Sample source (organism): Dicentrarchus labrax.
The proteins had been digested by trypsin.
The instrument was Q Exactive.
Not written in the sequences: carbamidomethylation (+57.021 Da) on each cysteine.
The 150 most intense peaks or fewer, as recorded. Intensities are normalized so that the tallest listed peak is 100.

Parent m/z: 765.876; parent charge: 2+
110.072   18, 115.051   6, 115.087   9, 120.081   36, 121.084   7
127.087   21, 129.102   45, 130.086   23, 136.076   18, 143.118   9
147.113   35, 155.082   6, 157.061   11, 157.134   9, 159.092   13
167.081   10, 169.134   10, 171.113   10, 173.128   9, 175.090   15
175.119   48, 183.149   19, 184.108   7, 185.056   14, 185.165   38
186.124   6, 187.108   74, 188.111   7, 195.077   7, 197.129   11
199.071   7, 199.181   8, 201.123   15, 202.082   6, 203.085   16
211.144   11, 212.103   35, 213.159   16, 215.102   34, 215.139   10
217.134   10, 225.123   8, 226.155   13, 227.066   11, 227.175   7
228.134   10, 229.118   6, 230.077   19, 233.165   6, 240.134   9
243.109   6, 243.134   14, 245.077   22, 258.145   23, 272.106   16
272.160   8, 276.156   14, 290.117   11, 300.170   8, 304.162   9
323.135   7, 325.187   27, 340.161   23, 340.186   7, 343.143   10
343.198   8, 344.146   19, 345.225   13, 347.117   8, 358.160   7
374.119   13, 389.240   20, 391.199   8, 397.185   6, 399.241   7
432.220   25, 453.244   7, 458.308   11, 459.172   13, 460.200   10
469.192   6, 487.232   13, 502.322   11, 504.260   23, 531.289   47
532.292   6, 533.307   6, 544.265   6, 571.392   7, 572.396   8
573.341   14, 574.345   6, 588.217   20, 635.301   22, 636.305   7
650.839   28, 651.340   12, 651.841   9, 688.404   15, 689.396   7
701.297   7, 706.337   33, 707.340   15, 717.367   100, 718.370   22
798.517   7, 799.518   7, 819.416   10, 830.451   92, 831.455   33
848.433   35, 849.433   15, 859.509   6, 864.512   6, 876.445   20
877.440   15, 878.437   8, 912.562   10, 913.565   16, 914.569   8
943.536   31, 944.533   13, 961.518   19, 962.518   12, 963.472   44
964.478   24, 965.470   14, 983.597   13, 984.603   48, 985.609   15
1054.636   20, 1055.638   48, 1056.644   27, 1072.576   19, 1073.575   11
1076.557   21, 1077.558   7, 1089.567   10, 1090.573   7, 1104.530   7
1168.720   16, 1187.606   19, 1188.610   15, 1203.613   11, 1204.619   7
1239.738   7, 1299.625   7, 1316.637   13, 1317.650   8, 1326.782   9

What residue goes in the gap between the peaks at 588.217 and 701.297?
Here the gap is 113.080, a match for leucine or isoleucine (L/I) with its residue mass of 113.084.

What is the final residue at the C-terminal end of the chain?
R (arginine).

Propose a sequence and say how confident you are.
DVEDEILWVQER - 99%

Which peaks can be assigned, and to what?
175.119 y(1), 304.162 y(2), 432.220 y(3), 531.289 y(4), 717.367 y(5), 830.451 y(6), 943.536 y(7), 1072.576 y(8), 1187.606 y(9), 1316.637 y(10), 215.102 b(2), 344.146 b(3), 459.172 b(4), 588.217 b(5), 701.297 b(6), 1299.625 y(10)-NH3, 187.108 a(2), 358.160 internal DEI, 374.119 internal EDE, 399.241 internal LWV, 159.092 Imm-W, 188.111 a(2)+i, 532.292 y(4)+i, 718.370 y(5)+i, 831.455 y(6)+i, 944.533 y(7)+i, 1073.575 y(8)+i, 1188.610 y(9)+i, 1317.650 y(10)+i

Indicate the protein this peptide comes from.
Spectrin beta chain (A0A8C4HT83), residues 1498 to 1509 (shared; other genes: 3).

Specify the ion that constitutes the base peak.
m/z 717.367 is labelled y(5), which refers to the last 5 residues (WVQER), charge 1+.

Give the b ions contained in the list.
b2, b3, b4, b5 and b6.

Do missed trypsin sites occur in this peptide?
Zero.